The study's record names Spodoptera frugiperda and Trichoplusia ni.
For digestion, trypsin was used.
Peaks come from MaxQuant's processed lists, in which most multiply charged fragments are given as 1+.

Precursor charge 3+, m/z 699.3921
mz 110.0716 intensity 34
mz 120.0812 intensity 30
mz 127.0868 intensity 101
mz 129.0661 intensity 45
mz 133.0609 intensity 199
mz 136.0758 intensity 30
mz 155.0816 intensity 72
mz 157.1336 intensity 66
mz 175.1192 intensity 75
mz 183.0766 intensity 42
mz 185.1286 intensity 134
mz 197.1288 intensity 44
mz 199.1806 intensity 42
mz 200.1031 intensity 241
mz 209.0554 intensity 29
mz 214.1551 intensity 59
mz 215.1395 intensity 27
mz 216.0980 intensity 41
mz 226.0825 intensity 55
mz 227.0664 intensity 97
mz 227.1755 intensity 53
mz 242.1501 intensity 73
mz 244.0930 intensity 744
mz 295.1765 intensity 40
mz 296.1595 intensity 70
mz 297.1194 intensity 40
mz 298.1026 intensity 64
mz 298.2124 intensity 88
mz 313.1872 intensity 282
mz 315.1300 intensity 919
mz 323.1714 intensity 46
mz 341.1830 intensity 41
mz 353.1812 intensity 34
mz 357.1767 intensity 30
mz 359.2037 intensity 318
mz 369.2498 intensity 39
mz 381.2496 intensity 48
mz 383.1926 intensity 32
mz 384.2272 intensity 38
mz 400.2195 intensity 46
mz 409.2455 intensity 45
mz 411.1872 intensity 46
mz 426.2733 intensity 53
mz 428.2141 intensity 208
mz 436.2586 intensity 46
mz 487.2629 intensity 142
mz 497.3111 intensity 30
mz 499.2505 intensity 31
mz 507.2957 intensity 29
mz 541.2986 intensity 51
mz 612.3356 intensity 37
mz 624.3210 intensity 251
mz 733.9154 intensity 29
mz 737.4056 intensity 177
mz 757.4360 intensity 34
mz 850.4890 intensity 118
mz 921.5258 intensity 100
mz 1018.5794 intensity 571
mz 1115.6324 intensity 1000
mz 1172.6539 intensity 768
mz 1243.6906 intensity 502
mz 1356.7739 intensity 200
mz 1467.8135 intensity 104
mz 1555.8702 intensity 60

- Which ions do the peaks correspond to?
  110.0716 -> imm. H, 127.0868 -> int. GP-CO, 129.0661 -> int. AG, 155.0816 -> int. GP, 157.1336 -> int. AL-CO, 175.1192 -> y1, 185.1286 -> int. AL, 199.1806 -> int. LL-CO, 200.1031 -> int. QA, 214.1551 -> int. QL-CO, 216.0980 -> a2, 226.0825 -> b2-H2O, 227.0664 -> b2-NH3, 227.1755 -> int. LL, 242.1501 -> int. QL, 244.0930 -> b2, 297.1194 -> b3-H2O, 298.1026 -> b3-NH3, 298.2124 -> int. ALL, 313.1872 -> int. QAL, 315.1300 -> b3, 323.1714 -> int. AGPP, 359.2037 -> y3, 369.2498 -> int. ALLA, 384.2272 -> int. AQLA, 400.2195 -> a4, 411.1872 -> b4-NH3, 426.2733 -> int. QALL, 428.2141 -> b4, 487.2629 -> y4, 541.2986 -> b5, 612.3356 -> b6, 624.3210 -> y5, 733.9154 -> y14-H2O(2+), 737.4056 -> y6, 850.4890 -> y7, 921.5258 -> y8, 1018.5794 -> y9, 1115.6324 -> y10, 1172.6539 -> y11, 1243.6906 -> y12, 1356.7739 -> y13, 1467.8135 -> y14-NH3, 1555.8702 -> y15

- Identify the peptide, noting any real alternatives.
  {"DQALLAQLAGPPALLHQPSR": "99%"}